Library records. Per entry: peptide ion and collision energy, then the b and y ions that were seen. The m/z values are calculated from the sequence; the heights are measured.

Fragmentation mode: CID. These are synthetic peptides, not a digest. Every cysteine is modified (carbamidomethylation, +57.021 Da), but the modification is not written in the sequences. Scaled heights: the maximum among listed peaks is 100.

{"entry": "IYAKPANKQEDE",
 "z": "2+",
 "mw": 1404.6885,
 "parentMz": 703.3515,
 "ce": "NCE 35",
 "mass": [263.087, 277.155, 348.192, 465.712, 476.287, 507.790, 520.189, 529.759, 565.278, 572.311, 573.340, 629.825, 644.377, 646.810, 648.284, 758.420, 762.326, 833.364, 886.515, 930.416, 1014.573, 1058.511, 1129.548, 1143.616],
 "rel": [1, 13, 10, 2, 4, 2, 3, 6, 14, 10, 4, 50, 3, 12, 5, 4, 4, 3, 9, 100, 4, 7, 11, 1],
 "assignment": ["y2", "b2", "b3", "y8++", "b4", "b9++", "y4", "y9++", "y10++", "b10++", "b5", "b11++", "b6", "y11++", "y5", "b7", "y6", "y7", "b8", "y8", "b9", "y9", "y10", "b10"]}

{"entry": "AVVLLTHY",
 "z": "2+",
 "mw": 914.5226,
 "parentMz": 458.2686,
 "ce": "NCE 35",
 "mass": [171.113, 182.081, 270.181, 319.140, 367.732, 373.216, 383.265, 420.188, 496.349, 533.272, 597.397, 646.356, 734.456, 745.424],
 "rel": [34, 25, 33, 13, 7, 38, 32, 42, 33, 61, 10, 58, 58, 100],
 "assignment": ["b2", "y1", "b3", "y2", "b7++", "y6++", "b4", "y3", "b5", "y4", "b6", "y5", "b7", "y6"]}

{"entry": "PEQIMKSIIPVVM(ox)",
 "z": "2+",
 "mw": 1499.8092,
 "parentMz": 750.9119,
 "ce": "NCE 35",
 "mass": [265.122, 355.161, 461.243, 468.245, 573.835, 574.327, 599.286, 618.855, 668.389, 687.411, 727.381, 774.443, 814.413, 902.538, 927.497, 1033.578, 1040.581, 1146.662, 1236.702, 1335.771],
 "rel": [9, 2, 66, 2, 1, 11, 4, 4, 17, 1, 3, 2, 2, 3, 9, 4, 100, 1, 10, 5],
 "assignment": ["y2", "b3", "y4", "b4", "y10++", "y5", "b5", "b11++", "b12++", "y6", "b6", "y7", "b7", "y8", "b8", "y9", "b9", "y10", "b11", "b12"]}

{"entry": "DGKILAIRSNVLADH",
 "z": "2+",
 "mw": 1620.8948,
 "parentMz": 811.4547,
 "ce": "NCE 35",
 "mass": [271.104, 301.151, 342.141, 414.235, 455.225, 456.238, 527.319, 554.293, 584.346, 598.356, 604.841, 640.888, 661.383, 668.336, 676.406, 711.440, 725.430, 733.920, 753.941, 755.368, 867.541, 911.469, 954.573, 1024.553, 1068.616, 1095.591, 1167.684, 1208.675, 1280.769, 1321.759, 1351.806, 1449.854, 1466.833],
 "rel": [11, 3, 12, 16, 17, 3, 12, 5, 4, 10, 3, 4, 11, 4, 13, 10, 9, 65, 100, 13, 12, 19, 4, 18, 9, 26, 35, 26, 39, 8, 47, 4, 78],
 "assignment": ["y2", "b3", "y3", "b4", "y4", "y8++", "b5", "y5", "b11++", "b6", "y11++", "b12++", "y12++", "y6", "b13++", "b7", "y13++", "b14++", "y14++", "y7", "b8", "y8", "b9", "y9", "b10", "y10", "b11", "y11", "b12", "y12", "b13", "y13", "b14"]}

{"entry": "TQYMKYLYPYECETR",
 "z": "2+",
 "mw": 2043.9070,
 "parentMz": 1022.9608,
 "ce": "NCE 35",
 "mass": [393.177, 405.209, 524.217, 565.240, 652.312, 694.282, 761.356, 815.376, 826.876, 857.346, 908.408, 928.460, 954.399, 1091.523, 1117.462, 1188.576, 1230.546, 1351.639, 1393.609, 1480.682, 1521.704, 1652.745, 1769.755, 1815.808],
 "rel": [14, 2, 5, 6, 4, 3, 6, 19, 5, 3, 12, 29, 100, 35, 73, 1, 41, 1, 56, 3, 12, 4, 2, 2],
 "assignment": ["b3", "y3", "b4", "y4", "b5", "y5", "y11++", "b6", "y12++", "y6", "y13++", "b7", "y7", "b8", "y8", "b9", "y9", "b10", "y10", "b11", "y11", "y12", "b13", "y13"]}

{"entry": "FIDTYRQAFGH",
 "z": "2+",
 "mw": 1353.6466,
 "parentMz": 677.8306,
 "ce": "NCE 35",
 "mass": [213.098, 261.160, 280.135, 358.185, 360.167, 376.187, 398.703, 431.204, 439.717, 462.732, 477.234, 490.241, 498.251, 547.754, 559.262, 571.785, 600.296, 604.296, 640.298, 715.363, 796.399, 878.427, 924.457, 979.474, 995.495, 1094.501, 1142.563, 1199.584, 1207.585],
 "rel": [15, 7, 1, 3, 20, 8, 7, 11, 5, 4, 4, 49, 4, 62, 15, 15, 19, 26, 17, 23, 17, 20, 16, 26, 55, 43, 80, 100, 3],
 "assignment": ["y2", "b2", "y5++", "y6++", "y3", "b3", "b6++", "y4", "y7++", "b7++", "b4", "y8++", "b8++", "y9++", "y5", "b9++", "b10++", "y10++", "b5", "y6", "b6", "y7", "b7", "y8", "b8", "y9", "b9", "b10", "y10"]}

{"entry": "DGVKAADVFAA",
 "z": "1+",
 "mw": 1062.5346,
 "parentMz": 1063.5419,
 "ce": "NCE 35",
 "mass": [471.256, 542.293, 657.320, 664.330, 756.389, 792.425, 891.493, 903.457, 948.515, 974.494],
 "rel": [10, 18, 29, 1, 60, 11, 2, 87, 63, 100],
 "assignment": ["b5", "b6", "b7", "y7", "b8", "y8", "y9", "b9", "y10", "b10"]}

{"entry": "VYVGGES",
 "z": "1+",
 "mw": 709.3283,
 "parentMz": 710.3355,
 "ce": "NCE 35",
 "mass": [235.092, 263.139, 292.114, 349.135, 362.207, 419.229, 448.204, 476.250, 605.293, 611.267],
 "rel": [5, 7, 1, 10, 9, 9, 58, 11, 100, 3],
 "assignment": ["y2", "b2", "y3", "y4", "b3", "b4", "y5", "b5", "b6", "y6"]}

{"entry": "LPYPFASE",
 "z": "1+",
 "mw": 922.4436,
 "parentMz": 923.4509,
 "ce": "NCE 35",
 "mass": [306.130, 374.207, 453.198, 471.260, 550.251, 618.329, 689.366, 713.314, 776.398, 810.367],
 "rel": [3, 3, 3, 1, 100, 8, 24, 37, 6, 18],
 "assignment": ["y3", "b3", "y4", "b4", "y5", "b5", "b6", "y6", "b7", "y7"]}

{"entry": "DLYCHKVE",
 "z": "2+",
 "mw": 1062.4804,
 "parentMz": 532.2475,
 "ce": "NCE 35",
 "mass": [229.118, 247.129, 336.660, 345.139, 375.224, 392.182, 409.187, 418.192, 458.721, 474.734, 512.283, 552.212, 672.313, 689.271, 817.366, 835.377, 916.435],
 "rel": [19, 13, 6, 12, 20, 12, 17, 100, 89, 72, 31, 3, 51, 17, 42, 46, 13],
 "assignment": ["b2", "y2", "y5++", "b5++", "y3", "b3", "b6++", "y6++", "b7++", "y7++", "y4", "b4", "y5", "b5", "b6", "y6", "b7"]}

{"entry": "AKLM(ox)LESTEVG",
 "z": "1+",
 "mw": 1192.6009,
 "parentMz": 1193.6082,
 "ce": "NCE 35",
 "mass": [460.259, 573.343, 702.385, 789.417, 890.465, 994.476, 1019.508, 1118.576],
 "rel": [2, 4, 14, 7, 13, 2, 44, 100],
 "assignment": ["b4", "b5", "b6", "b7", "b8", "y9", "b9", "b10"]}

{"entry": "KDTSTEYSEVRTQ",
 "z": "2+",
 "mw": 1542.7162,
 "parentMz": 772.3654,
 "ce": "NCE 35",
 "mass": [244.129, 248.124, 345.177, 404.225, 432.209, 456.701, 503.294, 533.257, 556.765, 600.281, 632.336, 648.807, 650.804, 662.299, 699.331, 708.318, 719.368, 825.362, 882.432, 912.395, 1011.474, 1041.437, 1112.522, 1140.505, 1199.554, 1296.607, 1300.602, 1397.654, 1415.629],
 "rel": [7, 6, 6, 21, 4, 1, 61, 4, 3, 3, 21, 25, 1, 24, 31, 23, 73, 21, 100, 10, 49, 39, 34, 18, 28, 6, 39, 7, 37],
 "assignment": ["b2", "y2", "b3", "y3", "b4", "b8++", "y4", "b5", "y9++", "y10++", "y5", "b11++", "y11++", "b6", "b12++", "y12++", "y6", "b7", "y7", "b8", "y8", "b9", "y9", "b10", "y10", "b11", "y11", "b12", "y12"]}